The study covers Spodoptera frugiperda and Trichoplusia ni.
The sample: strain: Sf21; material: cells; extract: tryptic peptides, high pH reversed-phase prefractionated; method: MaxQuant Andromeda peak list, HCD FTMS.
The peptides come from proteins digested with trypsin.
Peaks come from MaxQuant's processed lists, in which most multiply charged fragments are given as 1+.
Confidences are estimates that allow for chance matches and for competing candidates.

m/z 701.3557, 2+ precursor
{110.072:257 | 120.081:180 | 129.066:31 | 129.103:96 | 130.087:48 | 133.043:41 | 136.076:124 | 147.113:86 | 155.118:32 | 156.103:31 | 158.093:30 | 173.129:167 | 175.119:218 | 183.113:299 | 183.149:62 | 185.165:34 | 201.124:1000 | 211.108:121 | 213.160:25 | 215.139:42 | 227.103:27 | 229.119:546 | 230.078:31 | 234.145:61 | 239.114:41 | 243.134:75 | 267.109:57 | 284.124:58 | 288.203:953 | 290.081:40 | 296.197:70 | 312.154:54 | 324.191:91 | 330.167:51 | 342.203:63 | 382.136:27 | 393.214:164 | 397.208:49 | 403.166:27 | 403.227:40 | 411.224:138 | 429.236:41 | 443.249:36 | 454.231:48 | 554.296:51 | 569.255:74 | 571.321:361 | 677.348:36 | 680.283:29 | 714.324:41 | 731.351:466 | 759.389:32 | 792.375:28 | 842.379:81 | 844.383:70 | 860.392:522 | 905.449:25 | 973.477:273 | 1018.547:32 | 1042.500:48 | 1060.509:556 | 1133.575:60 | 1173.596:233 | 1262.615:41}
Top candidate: EVLSLEC(+57.02)PADLR (secure)
Molecular formula: C59H100N16O21S
Theoretical neutral mass: 1400.6970 Da
Intensity explained: 73%
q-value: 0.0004
Residues the ladder does not order: E1-V2, P8-A9
Explained peaks: C(cam) immonium (133.04) | y1-NH3 (158.09) | y1 (175.12) | internal VL-CO (185.17) | a2 (201.12) | b2-H2O (211.11) | internal VL (213.16) | internal LE-CO (215.14) | b2 (229.12) | internal LE (243.13) | internal PAD (284.12) | y2 (288.20) | internal EC(+57.02) (290.08) | internal SLE-H2O (312.15) | b3-H2O (324.19) | internal SLE (330.17) | b3 (342.20) | internal PADL (397.21) | internal LEC(+57.02) (403.17) | y3 (403.23) | b4-H2O (411.22) | b4 (429.24) | internal LSLE (443.25) | y5-NH3 (554.30) | y5 (571.32) | y6-NH3 (714.32) | y6 (731.35) | y7-H2O (842.38) | y7 (860.39) | y8 (973.48) | y9-H2O (1042.50) | y9 (1060.51) | y10 (1173.60)